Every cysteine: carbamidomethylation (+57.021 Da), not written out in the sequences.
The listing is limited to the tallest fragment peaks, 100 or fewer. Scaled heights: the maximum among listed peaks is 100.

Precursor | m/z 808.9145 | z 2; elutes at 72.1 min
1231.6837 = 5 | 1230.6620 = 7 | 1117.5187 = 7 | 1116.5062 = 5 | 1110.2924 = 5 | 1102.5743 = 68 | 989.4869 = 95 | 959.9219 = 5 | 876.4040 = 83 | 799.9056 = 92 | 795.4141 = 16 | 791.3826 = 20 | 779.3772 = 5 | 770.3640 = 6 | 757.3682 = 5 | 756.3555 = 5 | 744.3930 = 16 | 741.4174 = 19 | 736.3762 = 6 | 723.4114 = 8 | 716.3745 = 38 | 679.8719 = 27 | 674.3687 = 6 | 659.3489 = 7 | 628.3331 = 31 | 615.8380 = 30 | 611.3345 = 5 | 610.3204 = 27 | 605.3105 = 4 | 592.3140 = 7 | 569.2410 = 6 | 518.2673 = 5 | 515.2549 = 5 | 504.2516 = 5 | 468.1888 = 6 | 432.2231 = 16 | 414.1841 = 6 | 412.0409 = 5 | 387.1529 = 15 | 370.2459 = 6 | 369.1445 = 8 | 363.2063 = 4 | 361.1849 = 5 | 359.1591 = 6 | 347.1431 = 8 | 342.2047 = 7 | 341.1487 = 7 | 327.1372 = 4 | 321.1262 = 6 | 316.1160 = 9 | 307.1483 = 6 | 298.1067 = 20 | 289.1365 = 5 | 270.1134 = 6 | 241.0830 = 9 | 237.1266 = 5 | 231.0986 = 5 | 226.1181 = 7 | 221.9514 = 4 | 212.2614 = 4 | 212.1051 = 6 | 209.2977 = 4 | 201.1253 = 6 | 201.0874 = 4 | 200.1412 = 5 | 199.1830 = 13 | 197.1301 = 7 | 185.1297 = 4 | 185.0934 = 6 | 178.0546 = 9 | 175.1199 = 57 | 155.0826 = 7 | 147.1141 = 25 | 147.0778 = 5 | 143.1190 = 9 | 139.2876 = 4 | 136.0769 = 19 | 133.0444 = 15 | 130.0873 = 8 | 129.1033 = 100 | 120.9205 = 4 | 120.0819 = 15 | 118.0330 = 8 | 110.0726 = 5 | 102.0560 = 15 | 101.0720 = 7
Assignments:
ion	m/z
y1	175.1199
y3	361.1849
y4	432.2231
y7	659.3489
y8	716.3745
y9	876.4040
y10	989.4869
y11	1102.5743
y12	1230.6620
y12^2	615.8380
y14^2	679.8719
y15^2	744.3930
b3	316.1160
b4	387.1529
b6	628.3331
b7	741.4174
b2-H2O	241.0830
b3-H2O	298.1067
b4-H2O	369.1445
b6-H2O	610.3204
b7-H2O	723.4114
a1	102.0560
a2	231.0986
a4	359.1591
prec-H2O^2	799.9056
int(IA)	185.1297
int(AK)	200.1412
int(GAKL)	370.2459
Imm-C(cam)	133.0444
Match: Q[Deamidated]EGAKLLCGGGIAADR
Estimated probability: 0.99
Elemental formula: C66H113N21O24S | Monoisotopic mass: 1615.7988 Da | Precursor error: +9.7 ppm | Share of listed intensity explained: 60% | Backbone bonds with an ion: 12 of 15 | Species: Homo sapiens

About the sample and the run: Species of origin: Homo sapiens. Recorded for this sample: method: Q Exactive, LC-MS/MS. The proteins had been digested by trypsin. Spectra were acquired by HCD fragmentation.